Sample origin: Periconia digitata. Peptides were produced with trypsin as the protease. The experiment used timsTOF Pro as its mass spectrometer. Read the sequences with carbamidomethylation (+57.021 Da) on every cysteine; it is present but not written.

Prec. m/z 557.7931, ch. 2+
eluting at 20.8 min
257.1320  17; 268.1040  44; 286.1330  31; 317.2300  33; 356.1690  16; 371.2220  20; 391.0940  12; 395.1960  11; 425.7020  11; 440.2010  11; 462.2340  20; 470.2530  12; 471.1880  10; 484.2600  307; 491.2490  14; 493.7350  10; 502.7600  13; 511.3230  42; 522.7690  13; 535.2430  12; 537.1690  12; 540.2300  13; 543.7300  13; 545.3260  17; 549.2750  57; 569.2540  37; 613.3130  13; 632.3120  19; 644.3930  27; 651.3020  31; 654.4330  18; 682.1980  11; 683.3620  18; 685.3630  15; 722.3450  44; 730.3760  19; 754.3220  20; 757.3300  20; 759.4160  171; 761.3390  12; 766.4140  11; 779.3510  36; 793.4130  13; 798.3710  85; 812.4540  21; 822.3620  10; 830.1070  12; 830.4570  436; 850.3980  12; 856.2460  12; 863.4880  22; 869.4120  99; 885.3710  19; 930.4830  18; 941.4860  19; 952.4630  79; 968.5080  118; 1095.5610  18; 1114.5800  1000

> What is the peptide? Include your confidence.
FHADVIDAVK
ID confidence: 99%

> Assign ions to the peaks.
ion	m/z
y5	545.3260
y6	644.3930
y7	759.4160
y8	830.4570
y9++	484.2600
b3	356.1690
b7	798.3710
b8	869.4120
y8-H2O	812.4540
p-NH3++	549.2750
p	1114.5800

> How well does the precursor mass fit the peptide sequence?
With a calculated m/z of 557.7982, the error comes to -9.2 ppm.

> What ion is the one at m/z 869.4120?
The signal at m/z 869.4120 corresponds to b8, namely the first 8 residues (FHADVIDA), charge 1+.

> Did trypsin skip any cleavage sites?
None present.

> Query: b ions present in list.
b3, b7 and b8.